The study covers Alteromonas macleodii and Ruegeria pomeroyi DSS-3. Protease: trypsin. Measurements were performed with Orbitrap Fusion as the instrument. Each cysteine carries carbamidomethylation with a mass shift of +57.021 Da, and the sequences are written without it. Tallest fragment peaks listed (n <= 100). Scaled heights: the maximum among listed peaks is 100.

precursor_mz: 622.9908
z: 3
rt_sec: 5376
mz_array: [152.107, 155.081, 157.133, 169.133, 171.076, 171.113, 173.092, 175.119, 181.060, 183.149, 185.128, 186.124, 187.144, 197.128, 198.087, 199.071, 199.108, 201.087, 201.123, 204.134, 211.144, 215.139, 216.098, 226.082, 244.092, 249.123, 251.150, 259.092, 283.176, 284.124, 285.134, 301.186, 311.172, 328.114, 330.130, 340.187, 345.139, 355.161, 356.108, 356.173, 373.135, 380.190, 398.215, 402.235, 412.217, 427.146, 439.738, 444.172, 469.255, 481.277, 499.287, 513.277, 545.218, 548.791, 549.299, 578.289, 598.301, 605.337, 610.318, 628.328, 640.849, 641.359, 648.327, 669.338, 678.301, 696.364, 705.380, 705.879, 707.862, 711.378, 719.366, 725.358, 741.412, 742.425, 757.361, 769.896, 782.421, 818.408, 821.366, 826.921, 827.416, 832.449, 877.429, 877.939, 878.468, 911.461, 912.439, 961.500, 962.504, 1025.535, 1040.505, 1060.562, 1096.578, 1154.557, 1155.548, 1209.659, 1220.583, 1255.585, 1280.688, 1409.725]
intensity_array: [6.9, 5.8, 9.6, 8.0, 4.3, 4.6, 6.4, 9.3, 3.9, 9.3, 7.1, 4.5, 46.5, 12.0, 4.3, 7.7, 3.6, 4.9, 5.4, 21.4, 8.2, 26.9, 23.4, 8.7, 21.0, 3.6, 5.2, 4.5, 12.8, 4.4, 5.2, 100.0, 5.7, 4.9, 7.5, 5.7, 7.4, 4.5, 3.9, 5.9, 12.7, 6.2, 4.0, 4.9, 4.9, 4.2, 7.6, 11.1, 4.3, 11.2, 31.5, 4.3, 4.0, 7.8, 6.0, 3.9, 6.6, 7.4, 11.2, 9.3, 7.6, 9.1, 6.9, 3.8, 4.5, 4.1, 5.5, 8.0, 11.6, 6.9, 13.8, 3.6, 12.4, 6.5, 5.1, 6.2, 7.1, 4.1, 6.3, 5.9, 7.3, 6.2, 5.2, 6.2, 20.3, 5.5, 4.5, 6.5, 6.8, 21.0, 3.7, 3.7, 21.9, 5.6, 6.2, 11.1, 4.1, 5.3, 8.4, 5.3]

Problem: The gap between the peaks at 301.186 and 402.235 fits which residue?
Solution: Measured gap 101.049 versus residue mass 101.048: a match to threonine (T).

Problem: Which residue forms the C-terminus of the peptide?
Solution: That is lysine (K).

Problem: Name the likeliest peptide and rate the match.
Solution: ITNEEALAFHLEPTPGK
Estimated confidence: 0.99

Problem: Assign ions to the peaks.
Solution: 204.134: y2; 301.186: y3; 402.235: y4; 499.287: y5; 628.328: y6; 741.412: y7; 878.468: y8; 439.738: y8(2+); 1025.535: y9; 513.277: y9(2+); 1096.578: y10; 548.791: y10(2+); 1209.659: y11; 605.337: y11(2+); 1280.688: y12; 640.849: y12(2+); 1409.725: y13; 705.380: y13(2+); 769.896: y14(2+); 826.921: y15(2+); 877.429: y16(2+); 215.139: b2; 186.124: y2-H2O; 283.176: y3-H2O; 481.277: y5-H2O; 610.318: y6-H2O; 696.364: y13-H2O(2+); 818.408: y15-NH3(2+); 197.128: b2-H2O; 311.172: b3-H2O; 187.144: a2; 155.081: internal PG; 157.133: internal AL-CO; 171.113: internal PT-CO; 173.092: internal EA-CO; 185.128: internal AL; 198.087: internal TN-H2O; 199.108: internal PT; 201.087: internal EA; 216.098: internal TN; 226.082: internal NE-H2O; 244.092: internal NE; 251.150: internal HL; 259.092: internal EE; 285.134: internal FH; 330.130: internal EEA; 340.187: internal LEP; 345.139: internal TNE; 356.173: internal AFH; 373.135: internal NEE; 380.190: internal HLE; 398.215: internal FHL; 444.172: internal NEEA; 469.255: internal LAFH; 705.879: y13(2+) 13C; 827.416: y15(2+) 13C

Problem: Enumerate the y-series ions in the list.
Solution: y2, y3, y4, y5, y6, y7, y8, y9, y10, y11, y12, y13, y14, y15 and y16.

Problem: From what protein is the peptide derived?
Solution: NADP-dependent malic enzyme (maeB, Q5LWG9, Ruegeria pomeroyi), residues 6 to 22.